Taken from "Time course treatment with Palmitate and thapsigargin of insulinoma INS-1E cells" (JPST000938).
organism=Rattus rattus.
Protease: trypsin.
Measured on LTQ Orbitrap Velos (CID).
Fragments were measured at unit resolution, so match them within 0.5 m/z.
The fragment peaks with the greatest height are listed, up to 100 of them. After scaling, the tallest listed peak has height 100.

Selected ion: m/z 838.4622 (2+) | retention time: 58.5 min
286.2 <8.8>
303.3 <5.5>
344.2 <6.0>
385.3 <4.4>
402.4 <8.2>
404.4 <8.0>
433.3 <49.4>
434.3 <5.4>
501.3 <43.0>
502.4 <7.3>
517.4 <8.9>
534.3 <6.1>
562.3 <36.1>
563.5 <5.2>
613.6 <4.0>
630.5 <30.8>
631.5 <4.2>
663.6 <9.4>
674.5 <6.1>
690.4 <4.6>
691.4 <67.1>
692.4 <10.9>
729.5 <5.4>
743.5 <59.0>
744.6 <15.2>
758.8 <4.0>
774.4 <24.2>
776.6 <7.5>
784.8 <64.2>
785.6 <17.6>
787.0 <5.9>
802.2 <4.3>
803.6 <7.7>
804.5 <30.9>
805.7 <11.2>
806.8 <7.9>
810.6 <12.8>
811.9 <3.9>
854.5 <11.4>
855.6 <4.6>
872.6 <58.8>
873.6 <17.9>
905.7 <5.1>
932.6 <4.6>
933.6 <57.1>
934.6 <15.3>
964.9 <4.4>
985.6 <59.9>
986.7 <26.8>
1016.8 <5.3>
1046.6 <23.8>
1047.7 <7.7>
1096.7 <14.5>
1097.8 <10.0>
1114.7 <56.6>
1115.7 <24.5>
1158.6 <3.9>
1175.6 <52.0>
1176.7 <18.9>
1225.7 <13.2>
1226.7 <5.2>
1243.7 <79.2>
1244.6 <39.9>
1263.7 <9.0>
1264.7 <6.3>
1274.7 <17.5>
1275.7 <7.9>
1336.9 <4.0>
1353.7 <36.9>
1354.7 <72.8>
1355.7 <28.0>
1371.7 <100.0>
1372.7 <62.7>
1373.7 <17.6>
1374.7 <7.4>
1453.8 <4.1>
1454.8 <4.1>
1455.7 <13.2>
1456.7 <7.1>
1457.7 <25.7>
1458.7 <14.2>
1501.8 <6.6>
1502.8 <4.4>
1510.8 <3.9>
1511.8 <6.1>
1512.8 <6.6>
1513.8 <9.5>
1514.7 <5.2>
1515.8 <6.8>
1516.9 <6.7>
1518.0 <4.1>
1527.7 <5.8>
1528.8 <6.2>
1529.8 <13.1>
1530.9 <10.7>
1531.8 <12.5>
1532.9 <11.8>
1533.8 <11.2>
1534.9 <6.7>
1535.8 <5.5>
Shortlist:
#1 (itraq8)-QEEIEIEVVQR | 0.99
PTMs: an iTRAQ 8-plex tag on the N-terminus
Formula: C65[13C]7H122N19[15N]O25
Theoretical neutral mass: 1674.9095 Da
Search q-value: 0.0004
Residues whose order the peaks leave open: none
Fragment ions: 1243.7 = y10, 691.4 = b3, 985.6 = y8, 743.5 = y6, 872.6 = y7, 933.6 = b5, 1114.7 = y9, 1175.6 = b7, 433.3 = b1, 501.3 = y4, 1244.6 = y10 iso1, 562.3 = b2, 804.5 = b4, 630.5 = y5, 986.7 = y8 iso1, 1115.7 = y9 iso1, 1046.6 = b6, 1176.7 = b7 iso1, 873.6 = y7 iso1, 1274.7 = b8, 934.6 = b5 iso1, 744.6 = y6 iso1, 1096.7 = y9-18, 1225.7 = y10-18, 854.5 = y7-18, 692.4 = b3 iso1, 1097.8 = y9-18 iso1, 286.2 = y2-17, 402.4 = y3, 1275.7 = b8 iso1, 1047.7 = b6 iso1, 776.6 = a4, 502.4 = y4 iso1, 1501.8 = b10, 534.3 = a2, 674.5 = b3-17, 303.3 = y2, 434.3 = b1 iso1, 563.5 = b2 iso1, 385.3 = y3-17, 1502.8 = b10 iso1, 631.5 = y5 iso1, 1158.6 = b7-17